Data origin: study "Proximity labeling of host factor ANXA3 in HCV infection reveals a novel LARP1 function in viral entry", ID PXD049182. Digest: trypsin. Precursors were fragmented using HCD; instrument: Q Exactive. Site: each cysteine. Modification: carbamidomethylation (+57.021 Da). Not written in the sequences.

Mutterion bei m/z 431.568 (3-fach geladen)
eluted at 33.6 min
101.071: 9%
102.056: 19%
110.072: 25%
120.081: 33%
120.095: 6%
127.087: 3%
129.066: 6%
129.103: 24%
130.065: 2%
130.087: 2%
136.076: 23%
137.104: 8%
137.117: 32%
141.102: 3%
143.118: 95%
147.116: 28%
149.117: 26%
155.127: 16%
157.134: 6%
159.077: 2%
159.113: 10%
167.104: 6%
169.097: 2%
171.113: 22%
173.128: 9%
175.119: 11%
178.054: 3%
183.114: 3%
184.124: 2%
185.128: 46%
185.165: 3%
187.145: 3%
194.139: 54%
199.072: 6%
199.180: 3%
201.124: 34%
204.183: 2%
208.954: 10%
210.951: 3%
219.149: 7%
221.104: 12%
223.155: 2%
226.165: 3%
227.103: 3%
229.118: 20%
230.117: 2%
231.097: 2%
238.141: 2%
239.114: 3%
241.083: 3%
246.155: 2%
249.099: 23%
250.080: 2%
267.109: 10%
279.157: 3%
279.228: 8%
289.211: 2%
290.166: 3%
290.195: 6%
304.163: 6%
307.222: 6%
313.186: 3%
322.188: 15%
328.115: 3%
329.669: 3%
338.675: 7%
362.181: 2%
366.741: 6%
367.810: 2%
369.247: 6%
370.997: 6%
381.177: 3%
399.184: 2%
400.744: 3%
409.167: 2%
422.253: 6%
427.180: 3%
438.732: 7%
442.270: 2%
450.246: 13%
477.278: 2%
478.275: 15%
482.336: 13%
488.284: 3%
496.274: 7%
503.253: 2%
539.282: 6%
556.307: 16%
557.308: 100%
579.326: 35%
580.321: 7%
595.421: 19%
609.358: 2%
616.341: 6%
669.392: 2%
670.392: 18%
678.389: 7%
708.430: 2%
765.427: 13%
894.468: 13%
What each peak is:
ion	m/z
a2	143.12
y1	185.13
y5	579.33
imm. H	110.07
b2	171.11
imm. E	102.06
y4	478.28
y2	322.19
y8	894.47
y7	765.43
y6	678.39
y8-H2O²⁺	438.73
y5²⁺	290.17
y9-H2O²⁺	503.25
Possible sequences:
1. GIVEESVTGVHR(+10.01)	high, 99%
PTMs: a heavy SILAC label on R12
Molecular formula: C48[13C]6H91N13[15N]4O19
Theoretical neutral mass: 1291.6760 Da
Share of listed intensity explained: 29%
Bonds covered: 8 of 11
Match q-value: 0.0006
Residues the ladder does not order: G1-I2, V3-E4, G9-V10